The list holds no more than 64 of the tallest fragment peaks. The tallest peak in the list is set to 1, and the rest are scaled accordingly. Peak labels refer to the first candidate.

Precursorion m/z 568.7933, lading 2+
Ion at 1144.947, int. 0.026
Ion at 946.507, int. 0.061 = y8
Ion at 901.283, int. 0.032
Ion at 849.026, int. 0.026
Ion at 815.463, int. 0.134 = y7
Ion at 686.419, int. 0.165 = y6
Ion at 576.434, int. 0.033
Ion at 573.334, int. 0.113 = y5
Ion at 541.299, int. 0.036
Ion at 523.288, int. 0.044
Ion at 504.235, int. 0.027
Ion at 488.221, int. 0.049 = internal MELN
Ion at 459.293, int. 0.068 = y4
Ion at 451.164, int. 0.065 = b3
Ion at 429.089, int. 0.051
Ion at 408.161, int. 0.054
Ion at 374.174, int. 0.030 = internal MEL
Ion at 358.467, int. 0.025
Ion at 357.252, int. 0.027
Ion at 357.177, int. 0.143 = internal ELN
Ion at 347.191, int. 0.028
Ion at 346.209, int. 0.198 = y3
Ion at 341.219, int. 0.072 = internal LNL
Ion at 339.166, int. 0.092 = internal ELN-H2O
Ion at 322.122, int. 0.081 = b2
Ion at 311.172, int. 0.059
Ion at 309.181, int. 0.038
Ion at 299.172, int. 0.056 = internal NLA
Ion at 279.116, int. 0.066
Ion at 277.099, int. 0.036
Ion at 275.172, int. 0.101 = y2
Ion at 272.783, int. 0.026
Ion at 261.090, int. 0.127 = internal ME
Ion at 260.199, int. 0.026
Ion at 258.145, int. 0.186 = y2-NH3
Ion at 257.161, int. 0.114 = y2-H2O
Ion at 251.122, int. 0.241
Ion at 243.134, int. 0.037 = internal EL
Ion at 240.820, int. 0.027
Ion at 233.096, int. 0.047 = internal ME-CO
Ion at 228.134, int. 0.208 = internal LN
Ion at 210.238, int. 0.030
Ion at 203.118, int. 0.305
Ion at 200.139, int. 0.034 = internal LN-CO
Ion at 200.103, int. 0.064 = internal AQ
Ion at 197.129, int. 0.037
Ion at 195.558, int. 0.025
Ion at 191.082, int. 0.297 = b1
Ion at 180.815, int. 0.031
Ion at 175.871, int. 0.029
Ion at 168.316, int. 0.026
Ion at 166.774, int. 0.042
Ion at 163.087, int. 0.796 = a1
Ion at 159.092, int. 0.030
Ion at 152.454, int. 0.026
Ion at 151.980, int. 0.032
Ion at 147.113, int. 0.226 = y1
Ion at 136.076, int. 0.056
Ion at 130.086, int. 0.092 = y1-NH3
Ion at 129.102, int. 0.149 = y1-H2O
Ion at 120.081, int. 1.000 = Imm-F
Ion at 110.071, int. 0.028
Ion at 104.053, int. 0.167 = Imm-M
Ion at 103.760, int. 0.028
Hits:
#1 (carb)-FMELNLAQK, 99%
Calculated mass: 1135.5696 Da
Intensity explained: 75%
Protein match: Prefoldin subunit 3 (VBP1, P61758)
Location: 62-70
Residues the ladder does not order: none

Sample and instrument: Sample: Homo sapiens. The sample: clinical group: histologically normal; time: adult; material: CD4+ T cells; extract: basic reversed-phase peptide fractionation; method: basic reversed-phase fractionation, LTQ Orbitrap Velos; fraction: 17. Protein digestion was performed with trypsin. Acquired with HCD fragmentation.